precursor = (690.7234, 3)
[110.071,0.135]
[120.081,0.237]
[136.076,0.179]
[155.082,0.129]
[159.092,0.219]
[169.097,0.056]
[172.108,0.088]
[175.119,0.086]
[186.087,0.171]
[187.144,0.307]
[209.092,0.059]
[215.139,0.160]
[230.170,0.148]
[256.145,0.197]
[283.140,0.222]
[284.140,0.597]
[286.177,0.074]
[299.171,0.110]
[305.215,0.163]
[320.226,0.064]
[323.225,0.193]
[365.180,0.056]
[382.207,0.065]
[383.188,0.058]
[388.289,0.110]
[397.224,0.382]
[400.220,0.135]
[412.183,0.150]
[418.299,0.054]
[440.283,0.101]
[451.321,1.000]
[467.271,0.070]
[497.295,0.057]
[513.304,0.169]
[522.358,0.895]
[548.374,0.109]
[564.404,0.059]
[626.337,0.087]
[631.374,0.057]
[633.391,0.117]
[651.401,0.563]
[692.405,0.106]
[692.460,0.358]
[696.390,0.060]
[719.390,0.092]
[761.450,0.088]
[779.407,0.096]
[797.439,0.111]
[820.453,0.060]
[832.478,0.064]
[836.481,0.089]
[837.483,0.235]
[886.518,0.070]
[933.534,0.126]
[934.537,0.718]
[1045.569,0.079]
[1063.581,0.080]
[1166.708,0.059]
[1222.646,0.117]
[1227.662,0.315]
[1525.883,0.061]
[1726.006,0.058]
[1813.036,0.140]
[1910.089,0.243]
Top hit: TLANLPWIVEPGQEAK[+304.2071], near certain
Mods: a TMTpro tag on K16; Monoisotopic mass: 2069.1482 Da; Precursor mass error: +0.1 ppm; Share of listed intensity explained: 46%; Bonds covered: 9 of 15; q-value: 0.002; Taxon: Rattus norvegicus; Measured neutral mass: 2069.148 Da; Stretches of unproven order: T1-L2, P6-E10, G12-Q13
Ion assignments: 159.092 Imm-W; 187.144 a2; 215.139 b2; 283.140 int. PGQ; 286.177 b3; 299.171 int. LAN; 305.215 whole tag; 382.207 b4-18; 397.224 int. LPW; 400.220 b4; 412.183 int. EPGQ; 451.321 y1; 467.271 y6^2+; 513.304 b5; 522.358 y2; 633.391 y3-18; 651.401 y3; 761.450 y4-18; 779.407 b7-17; 836.481 y5; 933.534 y6

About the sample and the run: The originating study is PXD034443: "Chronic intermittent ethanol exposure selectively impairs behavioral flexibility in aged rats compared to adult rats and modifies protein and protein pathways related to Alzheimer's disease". In terms of species, the sample is from Rattus norvegicus. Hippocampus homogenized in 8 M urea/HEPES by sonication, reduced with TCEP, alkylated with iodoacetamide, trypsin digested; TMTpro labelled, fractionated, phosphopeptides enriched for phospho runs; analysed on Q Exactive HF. Experimental condition: material: hippocampus; time: young adult (8 weeks old at start); tmt mix: ethanol gavage and water gavage rats; fraction: 2. The peptides come from proteins digested with trypsin. Spectra were acquired on Q Exactive HF.